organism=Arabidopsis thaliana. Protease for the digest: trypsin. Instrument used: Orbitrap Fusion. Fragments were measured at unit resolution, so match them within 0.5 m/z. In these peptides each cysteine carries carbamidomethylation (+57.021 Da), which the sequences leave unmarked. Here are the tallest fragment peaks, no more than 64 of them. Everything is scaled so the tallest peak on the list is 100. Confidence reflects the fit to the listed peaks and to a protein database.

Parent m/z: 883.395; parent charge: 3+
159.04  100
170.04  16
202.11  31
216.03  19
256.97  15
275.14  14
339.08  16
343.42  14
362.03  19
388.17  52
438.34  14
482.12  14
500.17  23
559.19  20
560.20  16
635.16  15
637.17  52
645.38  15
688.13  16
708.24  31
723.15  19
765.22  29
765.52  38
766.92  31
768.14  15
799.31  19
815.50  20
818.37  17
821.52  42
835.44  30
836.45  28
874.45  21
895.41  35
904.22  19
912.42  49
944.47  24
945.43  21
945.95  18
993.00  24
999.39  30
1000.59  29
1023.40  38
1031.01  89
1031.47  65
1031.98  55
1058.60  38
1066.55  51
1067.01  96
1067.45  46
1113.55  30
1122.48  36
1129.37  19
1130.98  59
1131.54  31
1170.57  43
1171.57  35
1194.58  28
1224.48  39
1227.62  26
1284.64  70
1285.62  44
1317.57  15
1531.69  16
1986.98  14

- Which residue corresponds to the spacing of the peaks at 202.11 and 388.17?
  The interval measures 186.06 and matches tryptophan (W), residue mass 186.08.

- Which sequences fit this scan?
  SNWEAGNTFTCSVLHEGLHNHHT 0.99

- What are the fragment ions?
  - 256.97: y2
- 815.50: y7
- 944.47: y8
- 1194.58: y10
- 821.52: y14++
- 895.41: y15++
- 1031.01: y18++
- 1066.55: y19++
- 1130.98: y20++
- 1224.48: y21++
- 202.11: b2
- 388.17: b3
- 635.16: b11++
- 500.17: b4-NH3
- 645.38: y5 or b6
- 1986.98: y17-NH3 or b18-NH3
- 159.04: immonium W

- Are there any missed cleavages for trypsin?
  Missed sites: 0.

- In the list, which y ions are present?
  y2, y7, y8, y10, y14, y15, y18, y19, y20 and y21.